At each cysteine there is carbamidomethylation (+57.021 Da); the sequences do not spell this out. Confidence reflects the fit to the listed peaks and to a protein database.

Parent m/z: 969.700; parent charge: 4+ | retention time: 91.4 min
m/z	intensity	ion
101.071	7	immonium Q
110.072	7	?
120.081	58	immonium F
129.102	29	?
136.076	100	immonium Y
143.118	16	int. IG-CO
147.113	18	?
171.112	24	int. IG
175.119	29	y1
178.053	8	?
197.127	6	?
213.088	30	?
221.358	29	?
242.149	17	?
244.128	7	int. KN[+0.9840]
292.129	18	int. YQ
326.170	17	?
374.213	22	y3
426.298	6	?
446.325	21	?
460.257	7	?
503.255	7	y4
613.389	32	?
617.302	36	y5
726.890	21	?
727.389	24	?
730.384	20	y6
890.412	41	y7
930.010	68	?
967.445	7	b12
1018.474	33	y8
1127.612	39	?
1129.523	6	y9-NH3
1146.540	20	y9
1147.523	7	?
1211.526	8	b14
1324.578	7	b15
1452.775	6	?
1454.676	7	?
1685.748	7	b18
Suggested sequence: APGPASGGSGEVDELFDVKN[+0.9840]AFYIGSYQQCINEAQR - 60%; alternatively APGPASGGSGEVDELFDVKNAFYIGSYQQCINEAQR at M+1 - 15%; alternatively APGPASGGSGEVDELFDVKNAFYIGSYQ[+0.9840]QCINEAQR - 15%
Protein: Coatomer subunit epsilon (COPE, O14579)
Protein positions: 5-40
Species: Homo sapiens
Precursor neutral mass: 3874.771 Da

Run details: The sample derives from Homo sapiens. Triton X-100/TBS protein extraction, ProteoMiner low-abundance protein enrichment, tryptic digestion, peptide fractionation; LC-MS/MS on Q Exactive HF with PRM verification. Sample conditions: material: colon tissue; method: LC-MS/MS, Q Exactive HF. Note that fragmentation was by HCD.